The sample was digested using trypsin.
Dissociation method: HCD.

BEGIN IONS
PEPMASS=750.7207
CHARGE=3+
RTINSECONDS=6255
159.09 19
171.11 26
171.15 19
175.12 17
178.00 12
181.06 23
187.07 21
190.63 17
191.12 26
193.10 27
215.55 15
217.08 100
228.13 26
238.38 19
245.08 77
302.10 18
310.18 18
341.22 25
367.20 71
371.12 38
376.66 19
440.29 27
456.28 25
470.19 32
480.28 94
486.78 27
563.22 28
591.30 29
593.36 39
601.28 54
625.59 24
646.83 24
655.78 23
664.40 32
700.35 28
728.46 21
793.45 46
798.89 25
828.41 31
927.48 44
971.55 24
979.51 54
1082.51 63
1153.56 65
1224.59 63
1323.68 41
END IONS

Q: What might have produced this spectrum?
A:
  DEGSVLVQVVAACGEEAILGYK (firm)

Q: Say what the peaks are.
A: 171.11 [int VA] | 187.07 [int EG] | 217.08 [a2] | 228.13 [int VQ] | 245.08 [b2] | 302.10 [b3] | 310.18 [y2] | 341.22 [int LVQ] | 367.20 [y3] | 371.12 [b4-H2O] | 440.29 [int VLVQ] | 470.19 [b5-H2O] | 480.28 [y4] | 593.36 [y5] | 601.28 [b6] | 664.40 [y6] | 700.35 [b7] | 793.45 [y7] | 828.41 [b8] | 927.48 [b9] | 979.51 [y9] | 1082.51 [y10] | 1153.56 [y11] | 1224.59 [y12] | 1323.68 [y13]

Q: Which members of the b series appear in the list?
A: b2, b3, b6, b7, b8 and b9.

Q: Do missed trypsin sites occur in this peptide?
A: Zero.

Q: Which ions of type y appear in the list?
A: y2, y3, y4, y5, y6, y7, y9, y10, y11, y12 and y13.